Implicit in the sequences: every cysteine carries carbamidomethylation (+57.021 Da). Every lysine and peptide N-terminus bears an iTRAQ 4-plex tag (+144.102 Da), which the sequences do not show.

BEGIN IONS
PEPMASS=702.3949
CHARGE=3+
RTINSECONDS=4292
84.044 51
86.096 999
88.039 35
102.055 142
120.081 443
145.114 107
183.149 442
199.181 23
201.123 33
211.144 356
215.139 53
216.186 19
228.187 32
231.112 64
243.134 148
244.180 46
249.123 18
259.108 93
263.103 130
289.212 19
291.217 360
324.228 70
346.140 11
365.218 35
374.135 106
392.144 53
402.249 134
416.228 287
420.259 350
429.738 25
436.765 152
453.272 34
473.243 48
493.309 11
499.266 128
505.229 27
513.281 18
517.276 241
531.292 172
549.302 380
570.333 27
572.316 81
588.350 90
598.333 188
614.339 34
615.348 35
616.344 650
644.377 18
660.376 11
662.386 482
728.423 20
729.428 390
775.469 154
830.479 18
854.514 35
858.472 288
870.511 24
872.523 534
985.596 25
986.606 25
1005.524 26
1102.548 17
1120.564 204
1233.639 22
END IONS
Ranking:
1. VGDTVIEFDLPLLEEK - very strong
Modifications: only the fixed ones; Molecular formula: C91[13C]6H157N19[15N]2O30; Precursor mass error: +3.9 ppm; Cleavages seen: 13 of 15; Precursor neutral mass: 2104.163 Da; Residues the ladder does not order: G2-D3, F8-D9
Ions assigned:
84.044  immonium E-H2O
86.096  immonium L/I
88.039  immonium D
102.055  immonium E
120.081  immonium F
183.149  int. LP-CO
201.123  int. TV
211.144  int. LP
215.139  int. IE-CO
216.186  a_1
243.134  int. IE
244.180  b_1
263.103  int. FD
291.217  y_1
324.228  int. LPL
374.135  int. EFD-H2O
392.144  int. EFD
402.249  y_2-H2O
416.228  b_3
420.259  y_2
436.765  y_6 2+
453.272  int. PLLE
473.243  int. FDLP
493.309  y_7 2+
499.266  b_4-H2O
505.229  int. IEFD
517.276  b_4
531.292  y_3-H2O
549.302  y_3
588.350  a_5
598.333  b_5-H2O
615.348  y_9-H2O 2+
616.344  b_5
644.377  y_4-H2O
662.386  y_4
729.428  b_6
775.469  y_5
830.479  a_7
854.514  y_6-H2O
858.472  b_7
872.523  y_6
1102.548  b_9-H2O
1120.564  b_9

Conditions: Digestion: trypsin.